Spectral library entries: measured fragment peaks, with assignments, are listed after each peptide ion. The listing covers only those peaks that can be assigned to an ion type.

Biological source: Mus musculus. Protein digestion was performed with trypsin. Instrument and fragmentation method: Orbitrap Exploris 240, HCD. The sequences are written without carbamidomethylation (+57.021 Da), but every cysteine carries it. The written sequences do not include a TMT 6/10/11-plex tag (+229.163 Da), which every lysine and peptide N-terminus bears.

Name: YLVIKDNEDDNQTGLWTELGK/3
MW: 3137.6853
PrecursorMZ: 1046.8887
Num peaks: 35
159.089 132 imm W
230.166 999 whole tag
365.233 123 a1
376.270 218 y1
393.228 268 b1
433.290 490 y2
478.316 53 a2
506.309 425 b2
546.372 440 y3
595.872 346 b6 2+
605.376 410 b3
652.893 65 b7 2+
653.396 88 b7 2+ isotope
675.412 312 y4
718.459 165 b4
774.923 211 b9 2+
776.458 507 y5
832.436 282 b10 2+
832.937 347 b10 2+ isotope
889.454 129 b11 2+
953.485 128 b12 2+
953.987 163 b12 2+ isotope
962.534 358 y6
995.008 50 b13-H2O 2+
995.498 103 b13-NH3 2+
1004.006 45 b13 2+
1004.511 87 b13 2+ isotope
1024.014 195 b14-NH3 2+
1032.521 111 b14 2+
1033.024 205 b14 2+ isotope
1132.640 211 y8
1190.739 122 b6
1233.690 103 y9
1475.769 95 y11
1548.851 55 b9
Posterior probability: 0.99

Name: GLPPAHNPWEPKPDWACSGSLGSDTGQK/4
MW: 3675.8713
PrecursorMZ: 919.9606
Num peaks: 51
110.070 890 imm H
159.089 51 imm W
230.166 364 whole tag
252.105 95 HN internal
256.140 68 PW-CO internal
284.135 62 PW internal
287.187 59 b1
372.275 99 a2
376.270 247 y1
400.270 506 b2
401.736 298 b6 2+
403.202 31 PPAH internal
413.175 95 PWE internal
427.317 37 PK-CO internal
449.752 33 b7-H2O 2+
455.311 101 PK internal
458.757 394 b7 2+
497.321 116 b3
504.326 97 y2
507.282 94 b8 2+
517.245 93 PPAHN internal
561.347 232 y3
584.353 52 EPK internal
591.808 37 b9-NH3 2+
637.414 237 a5
662.393 322 y4
664.842 47 b10 2+
665.408 999 b5
667.382 121 PKPD internal
774.470 58 a6
777.417 149 y5
802.462 115 b6
864.447 131 y6
867.482 114 PWEPK internal
916.507 194 b7
924.498 51 PKPDWA internal
1034.549 88 y8
1121.584 63 y9
1166.079 40 y18-H2O 2+
1175.079 179 y18 2+
1178.600 96 y10
1230.593 32 y19-H2O 2+
1239.598 42 y19 2+
1265.633 72 y11
1328.676 32 b10
1381.166 63 y21 2+
1408.638 33 y12-NH3
1425.663 55 y12
1496.701 75 y13
1682.782 66 y14
1894.850 95 y16
Posterior probability: 0.99

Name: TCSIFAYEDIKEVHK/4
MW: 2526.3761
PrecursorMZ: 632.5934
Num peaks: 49
110.070 201 imm H
120.079 999 imm F
136.074 518 imm Y
173.126 22 SI-CO internal
191.115 37 FA-CO internal
201.120 38 SI internal
207.110 58 AY-CO internal
219.110 32 FA internal
230.166 363 whole tag
235.104 42 AY internal
257.167 103 y2 2+
265.114 31 YE-CO internal
293.109 34 YE internal
306.701 23 y3 2+
331.212 47 b1
376.270 314 y1
408.134 51 YED internal
463.246 29 a2
471.342 23 IK internal
487.300 52 KE internal
491.241 188 b2
513.327 416 y2
549.847 107 y5 2+
550.278 160 a3
560.262 148 b3-H2O
578.272 723 b3
586.367 66 DIK internal
600.383 39 IKE internal
606.389 200 y6 2+
612.394 121 y3
663.360 254 a4
663.901 207 y7 2+
673.342 53 b4-H2O
691.353 777 b4
715.407 110 EDIK internal
719.416 51 y8-H2O 2+
723.424 22 y4-H2O
728.420 186 y8 2+
741.433 105 y4
809.951 196 y9 2+
838.419 371 b5
845.468 181 y10 2+
881.461 43 a6
909.455 277 b6
919.002 89 y11 2+
958.481 26 b12 2+
958.981 36 b12 2+ isotope
1072.516 24 b7
1316.578 50 b9
Posterior probability: 0.99

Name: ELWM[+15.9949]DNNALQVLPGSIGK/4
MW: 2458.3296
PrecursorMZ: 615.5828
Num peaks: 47
155.079 191 PG internal
158.090 25 NA-CO internal
159.090 76 imm W
185.126 23 AL internal
186.085 28 NA internal
200.136 43 QV-CO internal
224.100 129 PGS-H2O internal
228.131 68 QV internal
229.089 27 NN internal
230.166 180 whole tag
242.110 158 PGS internal
242.146 114 LQ internal
263.066 23 M[+15.9949]D internal
313.182 44 ALQ internal
341.213 53 LQV internal
344.115 31 DNN internal
355.192 23 LPGS internal
359.208 96 b1
376.270 208 y1
385.236 64 y6-H2O 2+
394.242 197 y6 2+
433.290 999 y2
472.290 289 b2
546.372 181 y3
630.371 93 a3
633.402 214 y4
658.366 451 b3
672.415 38 y5-H2O
690.423 381 y5
741.402 59 b4-CH4SO
769.465 96 y6-H2O
787.474 822 y6
805.397 209 b4
856.425 47 b5-CH4SO
900.555 26 y7
920.426 98 b5
1034.467 52 b6
1084.510 52 b7-CH4SO
1131.482 25 b7-NH3
1148.505 101 b7
1155.545 62 b8-CH4SO
1202.519 45 b8-NH3
1219.539 171 b8
1268.626 37 b9-CH4SO
1315.597 27 b9-NH3
1332.628 58 b9
1333.634 61 b9 isotope
Posterior probability: 0.99

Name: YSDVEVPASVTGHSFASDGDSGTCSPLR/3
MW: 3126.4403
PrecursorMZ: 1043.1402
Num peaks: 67
110.070 555 imm H
141.100 36 PA-CO internal
167.090 55 GH-CO internal
169.095 65 PA internal
175.116 94 y1
183.146 23 PL-CO internal
187.105 17 SV internal
195.085 74 GH internal
211.141 23 PL internal
225.095 76 HS internal
230.166 89 whole tag
238.115 110 PAS-H2O internal
256.125 108 PAS internal
264.105 21 GHS-H2O internal
278.120 17 TGH-H2O internal
282.115 38 GHS internal
296.130 39 TGH internal
302.129 19 SDV internal
355.192 16 VPAS internal
365.233 41 a1
368.223 72 y3-NH3
383.160 25 TGHS internal
385.250 51 y3
393.227 65 b1
431.170 15 SDVE internal
455.254 22 y4-NH3
472.280 43 y4
480.256 41 b2
595.283 367 b3
632.306 46 y5
694.348 194 b4
786.388 34 b13 2+
790.373 44 y7
795.393 113 a5
805.384 16 b5-H2O
820.895 72 b14-H2O 2+
823.389 999 b5
829.900 48 b14 2+
838.344 25 y16-H2O 2+
859.391 18 y8-H2O
877.404 379 y8
894.462 124 a6
904.446 33 b6-H2O
922.456 932 b6
974.419 21 y9-H2O
992.430 30 y9
1019.434 19 y20 2+
1019.514 23 b7
1049.449 307 y10
1090.545 90 b8
1159.561 63 b9-H2O
1164.476 62 y11
1177.572 94 b9
1233.492 21 y12-H2O
1251.505 186 y12
1258.631 32 b10-H2O
1276.637 55 b10
1304.532 25 y13-H2O
1322.542 183 y13
1377.690 41 b11
1434.705 72 b12
1469.605 197 y14
1538.625 34 y15-H2O
1556.636 232 y15
1693.700 22 y16
1750.717 43 y17
1851.757 37 y18
Posterior probability: 0.99

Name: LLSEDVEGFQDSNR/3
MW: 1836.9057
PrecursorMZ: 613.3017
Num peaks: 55
112.085 23 imm R-NH3
120.079 394 imm F
158.090 27 y1-NH3
159.074 11 EG-CO internal
169.058 15 EG-H2O internal
175.116 106 y1
177.100 79 GF-CO internal
187.068 12 EG internal
189.084 17 SE-CO internal
199.068 26 SE-H2O internal
201.120 13 LS internal
205.094 22 GF internal
217.078 12 SE internal
227.063 28 ED-H2O internal
229.115 18 VE internal
230.166 95 whole tag
244.089 22 QD internal
245.073 11 ED internal
272.131 31 y2-NH3
276.130 17 FQ internal
289.157 23 y2
301.133 26 y5-H2O 2+
314.093 15 SED-H2O internal
315.254 39 a1
332.104 27 SED internal
333.150 11 GFQ internal
343.249 133 b1
358.178 16 y3-H2O
359.162 28 y3-NH3
376.188 224 y3
428.336 18 a2
456.331 164 b2
473.202 11 y4-H2O
474.187 18 y4-NH3
491.213 150 y4
525.352 62 b3-H2O
543.362 112 b3
601.259 25 y5-H2O
602.242 102 y5-NH3
619.269 168 y5
644.408 39 a4
654.393 24 b4-H2O
672.402 137 b4
766.334 91 y6
769.415 36 b5-H2O
787.426 999 b5
806.330 26 y7-NH3
823.354 336 y7
858.500 33 a6
886.493 97 b6
934.385 50 y8-H2O
952.395 152 y8
987.540 11 a7
1015.533 45 b7
1072.554 48 b8
Posterior probability: 0.99